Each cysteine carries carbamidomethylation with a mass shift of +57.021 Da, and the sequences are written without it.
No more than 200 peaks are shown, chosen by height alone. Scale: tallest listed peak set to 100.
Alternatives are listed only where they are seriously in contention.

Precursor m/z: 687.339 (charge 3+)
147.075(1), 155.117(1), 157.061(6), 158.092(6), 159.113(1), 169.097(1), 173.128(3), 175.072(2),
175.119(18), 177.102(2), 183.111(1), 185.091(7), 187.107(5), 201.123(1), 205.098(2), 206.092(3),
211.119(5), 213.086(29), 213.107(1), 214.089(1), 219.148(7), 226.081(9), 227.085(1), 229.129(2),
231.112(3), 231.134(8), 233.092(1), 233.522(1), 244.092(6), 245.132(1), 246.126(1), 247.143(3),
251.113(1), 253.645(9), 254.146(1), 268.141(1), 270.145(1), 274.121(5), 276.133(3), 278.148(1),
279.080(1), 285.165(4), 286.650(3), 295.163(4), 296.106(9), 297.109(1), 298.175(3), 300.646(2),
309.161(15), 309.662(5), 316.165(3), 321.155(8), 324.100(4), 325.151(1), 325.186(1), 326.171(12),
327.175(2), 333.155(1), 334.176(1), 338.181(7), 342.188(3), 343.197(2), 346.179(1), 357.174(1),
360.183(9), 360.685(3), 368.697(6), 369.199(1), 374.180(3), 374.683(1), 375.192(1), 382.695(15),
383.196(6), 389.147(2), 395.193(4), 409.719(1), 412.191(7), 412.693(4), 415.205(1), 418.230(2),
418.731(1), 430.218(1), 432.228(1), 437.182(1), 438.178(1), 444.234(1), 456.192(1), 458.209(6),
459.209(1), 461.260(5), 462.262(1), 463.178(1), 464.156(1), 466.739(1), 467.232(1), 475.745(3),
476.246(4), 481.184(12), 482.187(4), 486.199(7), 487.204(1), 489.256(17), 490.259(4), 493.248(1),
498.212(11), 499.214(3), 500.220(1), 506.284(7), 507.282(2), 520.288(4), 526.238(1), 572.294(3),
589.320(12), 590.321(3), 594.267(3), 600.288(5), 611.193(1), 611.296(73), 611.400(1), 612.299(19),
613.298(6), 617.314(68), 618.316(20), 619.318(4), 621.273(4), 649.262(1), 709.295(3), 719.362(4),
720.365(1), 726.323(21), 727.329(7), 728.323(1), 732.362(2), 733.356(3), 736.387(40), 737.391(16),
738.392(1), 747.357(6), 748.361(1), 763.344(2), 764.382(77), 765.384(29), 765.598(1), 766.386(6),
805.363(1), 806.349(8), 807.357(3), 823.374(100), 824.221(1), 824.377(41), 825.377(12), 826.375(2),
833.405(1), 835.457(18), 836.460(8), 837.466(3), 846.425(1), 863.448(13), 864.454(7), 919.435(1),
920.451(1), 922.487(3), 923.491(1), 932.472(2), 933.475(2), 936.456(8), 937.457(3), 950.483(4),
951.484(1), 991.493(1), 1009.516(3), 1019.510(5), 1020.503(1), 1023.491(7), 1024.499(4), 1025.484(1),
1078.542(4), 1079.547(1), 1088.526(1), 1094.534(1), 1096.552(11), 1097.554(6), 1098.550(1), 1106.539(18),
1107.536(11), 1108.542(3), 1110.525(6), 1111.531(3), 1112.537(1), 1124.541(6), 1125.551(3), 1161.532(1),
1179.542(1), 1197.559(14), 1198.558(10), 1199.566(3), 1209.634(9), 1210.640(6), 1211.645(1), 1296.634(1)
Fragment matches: 175.12: y1 +R | 338.18: y2 +Y | 498.21: y3 +C | 611.30: y4 +I | 726.32: y5 +D | 823.37: y6 +P | 412.19: y6++ | 936.46: y7 +L | 1023.49: y8 +S | 1110.53: y9 +S | 1197.56: y10 +S | 1296.63: y11 +V | 285.17: b3 +GR[Methyl]G | 342.19: b4 +G | 489.26: b5 +F | 245.13: b5++ | 617.31: b6 +Q | 309.16: b6++ | 764.38: b7 +F | 382.70: b7++ | 863.45: b8 +V | 432.23: b8++ | 950.48: b9 +S | 475.75: b9++ | 1124.54: b11 +SS | 158.09: y1-NH3 | 321.16: y2-NH3 | 481.18: y3-NH3 | 594.27: y4-NH3 | 709.30: y5-NH3 | 805.36: y6-H2O | 806.35: y6-NH3 | 919.44: y7-NH3 | 1179.54: y10-H2O | 211.12: b2-NH3 | 268.14: b3-NH3 | 600.29: b6-NH3 | 300.65: b6-NH3++ | 747.36: b7-NH3 | 374.18: b7-NH3++ | 846.43: b8-NH3 | 932.47: b9-H2O | 466.74: b9-H2O++ | 467.23: b9-NH3++ | 1019.51: b10-H2O | 1106.54: b11-H2O | 461.26: a5 | 589.32: a6 | 736.39: a7 | 835.46: a8 | 922.49: a9 | 1096.55: a11 | 147.08: SS-CO internal | 157.06: SS-H2O internal | 159.11: VS-CO internal | 169.10: VS-H2O internal | 173.13: SL-CO internal | 175.07: SS internal | 177.10: GF-CO internal | 183.11: SL-H2O internal | 185.09: PD-CO internal | 187.11: VS internal | 201.12: SL internal | 205.10: GF internal | 213.09: PD internal | 219.15: FV-CO internal | 246.13: IC-CO internal | 247.14: FV internal | 274.12: IC internal | 276.13: FQ internal | 296.11: CY-CO internal | 298.18: SLP internal | 316.17: FVS-H2O internal | 324.10: CY internal | 326.17: LPD internal | 333.16: GFQ internal | 334.18: FVS internal | 389.15: DIC internal | 437.18: ICY internal | 486.20: PDIC internal | 649.26: PDICY internal | 214.09: PD internal iso1 | 297.11: CY-CO internal iso1 | 309.66: b6++ iso1 | 327.18: LPD internal iso1 | 374.68: b7-NH3++ iso1 | 383.20: b7++ iso1 | 412.69: y6++ iso1 | 462.26: a5 iso1 | 476.25: b9++ iso1 | 482.19: y3-NH3 iso1 | 487.20: PDIC internal iso1 | 490.26: b5 iso1 | 499.21: y3 iso1 | 500.22: y3 iso2 | 590.32: a6 iso1 | 612.30: y4 iso1 | 613.30: y4 iso2 | 618.32: b6 iso1 | 619.32: b6 iso2 | 727.33: y5 iso1 | 737.39: a7 iso1 | 738.39: a7 iso2 | 748.36: b7-NH3 iso1 | 765.38: b7 iso1 | 766.39: b7 iso2 | 807.36: y6-NH3 iso1 | 824.38: y6 iso1 | 825.38: y6 iso2 | 826.38: y6 iso3 | 836.46: a8 iso1 | 837.47: a8 iso2 | 864.45: b8 iso1 | 923.49: a9 iso1 | 933.48: b9-H2O iso1 | 937.46: y7 iso1 | 951.48: b9 iso1 | 1024.50: y8 iso1 | 1097.55: a11 iso1 | 1098.55: a11 iso2 | 1107.54: b11-H2O iso1 | 1108.54: b11-H2O iso2 | 1111.53: y9 iso1 | 1112.54: y9 iso2 | 1125.55: b11 iso1 | 1198.56: y10 iso1 | 1199.57: y10 iso2
Peptide: GR[Methyl]GGFQFVSSSLPDICYR (0.85)
Modified residues: methylation on R2
Monoisotopic mass: 2058.9945 Da
Bond coverage: 15 of 17
Source protein: CCHC-type zinc finger nucleic acid binding protein (Cnbp, A0A0N4SVS6)
Organism: Mus musculus
Precursor neutral mass: 2058.995 Da

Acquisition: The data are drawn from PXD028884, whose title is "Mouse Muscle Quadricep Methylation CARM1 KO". This sample is of Mus musculus origin. Digested with trypsin. Instrument = Q Exactive HF; fragmentation = HCD.